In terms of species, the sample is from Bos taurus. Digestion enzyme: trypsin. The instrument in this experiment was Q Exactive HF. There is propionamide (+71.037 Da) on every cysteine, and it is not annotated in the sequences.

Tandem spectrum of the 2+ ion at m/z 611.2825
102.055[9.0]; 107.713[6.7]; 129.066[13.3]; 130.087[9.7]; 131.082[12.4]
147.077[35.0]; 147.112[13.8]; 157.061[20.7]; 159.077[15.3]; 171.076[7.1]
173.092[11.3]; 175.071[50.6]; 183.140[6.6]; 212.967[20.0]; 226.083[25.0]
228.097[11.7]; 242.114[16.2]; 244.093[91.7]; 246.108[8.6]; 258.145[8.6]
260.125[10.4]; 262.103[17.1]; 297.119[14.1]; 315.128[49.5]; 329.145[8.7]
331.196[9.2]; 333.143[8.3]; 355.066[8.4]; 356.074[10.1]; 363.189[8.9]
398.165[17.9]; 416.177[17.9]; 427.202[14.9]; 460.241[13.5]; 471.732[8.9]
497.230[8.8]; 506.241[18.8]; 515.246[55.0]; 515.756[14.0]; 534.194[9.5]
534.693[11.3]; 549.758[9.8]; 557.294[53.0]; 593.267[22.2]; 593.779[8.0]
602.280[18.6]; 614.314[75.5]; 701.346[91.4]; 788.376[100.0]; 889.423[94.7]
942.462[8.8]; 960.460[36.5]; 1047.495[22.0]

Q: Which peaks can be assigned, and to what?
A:
147.112 → y1 +K
363.189 → y3 +SE
460.241 → y4 +P
557.294 → y5 +P
614.314 → y6 +G
701.346 → y7 +S
788.376 → y8 +S
889.423 → y9 +T
960.460 → y10 +A
1047.495 → y11 +S
175.071 → b2 +SS
262.103 → b3 +S
333.143 → b4 +A
130.087 → y1-NH3
258.145 → y2-H2O
942.462 → y10-H2O
471.732 → y10-H2O^2+
515.246 → y11-H2O^2+
157.061 → b2-H2O
244.093 → b3-H2O
315.128 → b4-H2O
416.177 → b5-H2O
147.077 → a2
602.280 → parent-H2O^2+
131.082 → internal-SA-CO
159.077 → internal-SA
173.092 → internal-AT
228.097 → internal-SSA-H2O
242.114 → internal-SGP
246.108 → internal-SSA
260.125 → internal-SAT
329.145 → internal-SSGP
102.055 → Imm-E

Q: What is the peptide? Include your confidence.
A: SSSATSSGPPSEK
Match confidence: confident

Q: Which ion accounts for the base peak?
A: Ion y8 is the peak at m/z 788.376: the last 8 residues (SSGPPSEK), charge 1+.

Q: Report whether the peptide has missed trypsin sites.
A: None present.

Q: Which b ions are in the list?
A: b2, b3 and b4.